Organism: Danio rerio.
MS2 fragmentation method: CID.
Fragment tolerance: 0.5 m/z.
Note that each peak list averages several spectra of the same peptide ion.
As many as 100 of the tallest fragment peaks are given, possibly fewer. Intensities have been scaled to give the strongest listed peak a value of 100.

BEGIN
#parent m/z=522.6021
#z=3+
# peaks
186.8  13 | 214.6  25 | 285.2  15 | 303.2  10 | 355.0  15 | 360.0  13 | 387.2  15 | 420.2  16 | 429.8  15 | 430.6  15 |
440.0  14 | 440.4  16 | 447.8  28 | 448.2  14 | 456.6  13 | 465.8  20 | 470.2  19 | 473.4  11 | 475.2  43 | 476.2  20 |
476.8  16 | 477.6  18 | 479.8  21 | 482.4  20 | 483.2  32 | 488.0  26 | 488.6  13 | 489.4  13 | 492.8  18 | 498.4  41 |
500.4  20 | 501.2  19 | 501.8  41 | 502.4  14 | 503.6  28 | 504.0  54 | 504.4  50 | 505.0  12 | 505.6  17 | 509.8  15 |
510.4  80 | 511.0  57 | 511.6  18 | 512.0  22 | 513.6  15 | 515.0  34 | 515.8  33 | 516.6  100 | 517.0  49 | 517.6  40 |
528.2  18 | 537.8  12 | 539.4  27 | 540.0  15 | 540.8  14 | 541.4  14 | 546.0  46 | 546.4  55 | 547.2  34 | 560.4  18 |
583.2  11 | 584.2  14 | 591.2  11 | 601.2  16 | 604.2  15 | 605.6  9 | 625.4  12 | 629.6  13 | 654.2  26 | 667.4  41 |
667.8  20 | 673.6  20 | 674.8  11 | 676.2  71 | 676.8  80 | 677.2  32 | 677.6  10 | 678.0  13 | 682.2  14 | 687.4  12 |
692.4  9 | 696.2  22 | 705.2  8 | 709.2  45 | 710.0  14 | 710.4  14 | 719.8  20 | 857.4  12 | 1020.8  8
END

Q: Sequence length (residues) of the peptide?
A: The peptide has 15 residues.

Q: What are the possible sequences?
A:
- TITATLAGQYADGQR	near certain

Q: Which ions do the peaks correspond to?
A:
  303.2 y2
  360.0 y3
  387.2 b4
  447.8 y8^2+
  470.2 b5-H2O
  475.2 y4
  483.2 y9^2+
  501.8 b10-H2O^2+
  511.0 b10^2+
  516.6 precursor-H2O^3+
  528.2 y5-H2O
  540.0 y10^2+
  546.0 y5 or b11^2+
  601.2 b6
  676.8 y13^2+
  696.2 b14^2+
  709.2 y6
  857.4 b9

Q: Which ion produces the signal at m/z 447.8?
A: m/z 447.8 is labelled y8^2+, which refers to the last 8 residues (GQYADGQR), charge 2+.

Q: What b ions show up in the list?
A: b4, b6, b9, b10 and b14.

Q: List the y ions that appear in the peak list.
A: y2, y3, y4, y6, y8, y9, y10 and y13.

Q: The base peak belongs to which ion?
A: The m/z 516.6 peak is precursor-H2O^3+, meaning the whole peptide after loss of water.